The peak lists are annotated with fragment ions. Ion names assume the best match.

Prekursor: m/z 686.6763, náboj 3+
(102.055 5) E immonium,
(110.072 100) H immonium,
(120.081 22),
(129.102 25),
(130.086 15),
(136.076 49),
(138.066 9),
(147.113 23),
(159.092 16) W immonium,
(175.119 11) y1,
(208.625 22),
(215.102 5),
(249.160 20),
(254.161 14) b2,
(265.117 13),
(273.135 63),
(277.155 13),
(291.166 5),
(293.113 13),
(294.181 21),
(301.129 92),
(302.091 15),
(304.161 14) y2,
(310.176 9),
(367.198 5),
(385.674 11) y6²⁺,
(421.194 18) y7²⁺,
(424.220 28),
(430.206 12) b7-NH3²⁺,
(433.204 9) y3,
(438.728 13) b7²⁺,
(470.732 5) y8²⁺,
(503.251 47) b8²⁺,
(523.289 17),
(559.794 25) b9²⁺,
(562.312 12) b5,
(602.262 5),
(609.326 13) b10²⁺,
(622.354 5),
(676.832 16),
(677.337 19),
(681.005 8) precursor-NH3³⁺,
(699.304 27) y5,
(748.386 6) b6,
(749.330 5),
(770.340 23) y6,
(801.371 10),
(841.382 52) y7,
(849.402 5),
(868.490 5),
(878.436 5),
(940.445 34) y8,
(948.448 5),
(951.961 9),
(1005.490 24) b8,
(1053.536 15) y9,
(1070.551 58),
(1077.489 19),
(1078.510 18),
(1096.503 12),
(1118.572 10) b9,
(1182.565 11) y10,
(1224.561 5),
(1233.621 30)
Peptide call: RPPPNWQEIVAAHEEER
Conf.: 99%
Modified residues: none
Elemental formula: C90H136N28O28
Monoisotopic mass: 2057.0079 Da
Precursor error: -0.4 ppm
Intensity explained: 43%
Backbone bonds with an ion: 12 of 16
Order taken from the database: R1-P2, P3-N5, H13-E14
Likely interfering peptide: HYSDVFVVGGYK (2+), giving y1 147.113, b2 301.129, y2 310.176, y3 367.198, y4 424.220, y5 523.289, y6 622.354, b6 749.330, y8 868.490, y10 1070.551, b11 1224.561, y11 1233.621

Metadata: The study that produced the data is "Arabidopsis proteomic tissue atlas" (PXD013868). The sample originates from Arabidopsis thaliana. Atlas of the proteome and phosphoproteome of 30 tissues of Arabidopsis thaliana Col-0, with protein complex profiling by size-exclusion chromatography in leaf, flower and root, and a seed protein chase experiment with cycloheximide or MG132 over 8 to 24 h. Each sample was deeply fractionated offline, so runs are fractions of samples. Conditions of this sample: strain: Columbia-0; genotype: wild type. Protein cleavage by trypsin. Peptides were fragmented with HCD and the spectra were recorded on Q Exactive HF.